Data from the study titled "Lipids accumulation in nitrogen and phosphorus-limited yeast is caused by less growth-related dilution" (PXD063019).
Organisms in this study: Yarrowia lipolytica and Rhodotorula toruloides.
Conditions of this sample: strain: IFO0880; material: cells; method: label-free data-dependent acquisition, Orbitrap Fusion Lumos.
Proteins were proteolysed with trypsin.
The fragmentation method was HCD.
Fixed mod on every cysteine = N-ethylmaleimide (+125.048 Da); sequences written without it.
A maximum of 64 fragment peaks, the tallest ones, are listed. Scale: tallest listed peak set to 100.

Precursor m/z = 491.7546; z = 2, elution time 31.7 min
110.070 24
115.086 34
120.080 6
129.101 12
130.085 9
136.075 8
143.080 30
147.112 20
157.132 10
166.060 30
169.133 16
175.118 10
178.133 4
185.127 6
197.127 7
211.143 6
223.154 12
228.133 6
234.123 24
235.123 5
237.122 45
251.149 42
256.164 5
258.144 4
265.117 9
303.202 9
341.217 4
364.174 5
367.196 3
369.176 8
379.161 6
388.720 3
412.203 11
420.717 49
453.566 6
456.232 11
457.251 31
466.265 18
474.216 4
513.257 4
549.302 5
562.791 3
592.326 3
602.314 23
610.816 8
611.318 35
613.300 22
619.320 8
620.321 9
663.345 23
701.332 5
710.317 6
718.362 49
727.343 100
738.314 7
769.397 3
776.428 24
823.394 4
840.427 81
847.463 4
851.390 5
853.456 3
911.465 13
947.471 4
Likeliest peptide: AALNM[Oxidation]YGVK - 99%
Theoretical neutral mass: 981.4954 Da
Mass error: -0.7 ppm
Intensity explained: 53%
Bond coverage: 7 of 8
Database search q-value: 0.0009
Observed mass: 981.495 Da
Order taken from the database: G7-V8
Fragment assignments: 147.112 (y1), 303.202 (y3), 466.265 (y4), 613.300 (y5), 727.343 (y6), 364.174 (y6++), 840.427 (y7), 420.717 (y7++), 911.465 (y8), 456.232 (y8++), 143.080 (b2), 256.164 (b3), 129.101 (y1-H2O), 130.085 (y1-NH3), 549.302 (y5-CH4SO), 663.345 (y6-CH4SO), 710.317 (y6-NH3), 776.428 (y7-CH4SO), 823.394 (y7-NH3), 388.720 (y7-CH4SO++), 412.203 (y7-NH3++), 847.463 (y8-CH4SO), 115.086 (a2), 157.132 (internal AL-CO), 185.127 (internal AL), 228.133 (internal LN), 136.075 (immonium Y)